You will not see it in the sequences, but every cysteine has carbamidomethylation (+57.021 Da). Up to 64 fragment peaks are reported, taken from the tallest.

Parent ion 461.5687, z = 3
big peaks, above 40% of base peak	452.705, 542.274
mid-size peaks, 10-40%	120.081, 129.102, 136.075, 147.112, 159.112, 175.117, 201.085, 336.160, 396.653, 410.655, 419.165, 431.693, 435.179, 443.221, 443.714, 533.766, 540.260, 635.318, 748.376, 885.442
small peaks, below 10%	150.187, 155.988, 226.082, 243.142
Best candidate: [Acetyl]-ASVPTHQSEKEK
P(correct): 0.90
Modified residues: acetylation on the N-terminus
Molecular formula: C58H95N17O22
Monoisotopic mass: 1381.6838 Da
Precursor mass error: +0.4 ppm
Share of listed intensity explained: 47%
Bonds covered: 5 of 11
Source protein: Transitional endoplasmic reticulum ATPase homolog 1 (cdc-48.1, P54811)
Protein positions: 2-13
Species: Caenorhabditis elegans
Measured neutral mass: 1381.684 Da
Annotation:
| m/z | ion |
|---|---|
| 129.102 | y1-18 |
| 147.112 | y1 |
| 201.085 | b2 |
| 443.221 | y7^2+ |
| 533.766 | y9-17^2+ |
| 542.274 | y9^2+ |
| 635.318 | b6 |
| 748.376 | y6 |
| 885.442 | y7 |

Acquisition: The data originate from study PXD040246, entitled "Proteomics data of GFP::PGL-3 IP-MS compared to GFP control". The sample was taken from Caenorhabditis elegans. Sample details: material: embryos; treatment: heat stress (26 °C); extract: GFP-Trap immunoprecipitation. Cleaved with trypsin. Measured on Orbitrap Exploris 480 (HCD).